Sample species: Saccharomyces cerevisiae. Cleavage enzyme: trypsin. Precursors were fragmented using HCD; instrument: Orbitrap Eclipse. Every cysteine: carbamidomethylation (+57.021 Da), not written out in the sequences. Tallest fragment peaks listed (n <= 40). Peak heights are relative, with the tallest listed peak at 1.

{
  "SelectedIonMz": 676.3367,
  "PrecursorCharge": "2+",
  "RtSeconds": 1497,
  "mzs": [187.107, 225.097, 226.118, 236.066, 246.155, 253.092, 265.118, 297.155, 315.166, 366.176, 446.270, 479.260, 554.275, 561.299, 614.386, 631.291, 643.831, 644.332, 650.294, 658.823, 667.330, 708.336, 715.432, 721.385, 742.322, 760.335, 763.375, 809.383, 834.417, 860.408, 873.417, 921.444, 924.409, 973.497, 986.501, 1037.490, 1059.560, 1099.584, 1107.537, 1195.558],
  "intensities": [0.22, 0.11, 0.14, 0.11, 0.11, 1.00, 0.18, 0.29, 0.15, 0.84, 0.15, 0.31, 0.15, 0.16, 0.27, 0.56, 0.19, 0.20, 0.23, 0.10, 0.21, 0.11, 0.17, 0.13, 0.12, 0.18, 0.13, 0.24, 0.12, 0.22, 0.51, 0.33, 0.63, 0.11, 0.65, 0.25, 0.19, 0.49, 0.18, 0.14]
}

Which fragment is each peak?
[(631.291, "y5"), (760.335, "y6 +E"), (873.417, "y7 +I"), (986.501, "y8 +I"), (1099.584, "y9 +L"), (253.092, "b2 +DH"), (366.176, "b3 +L"), (479.260, "b4 +I"), (721.385, "b6 +IE"), (742.322, "y6-H2O"), (225.097, "a2"), (667.330, "prec-H2O^2+")]

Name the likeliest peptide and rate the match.
DHLIIEPEEEK 0.99

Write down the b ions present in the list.
b2, b3, b4 and b6.

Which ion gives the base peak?
The signal at m/z 253.092 corresponds to b2, namely the first 2 residues (DH), charge 1+.

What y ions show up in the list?
y5, y6, y7, y8 and y9.

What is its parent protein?
Actin-like protein ARP9 (ARP9, Q05123), residues 356 to 366.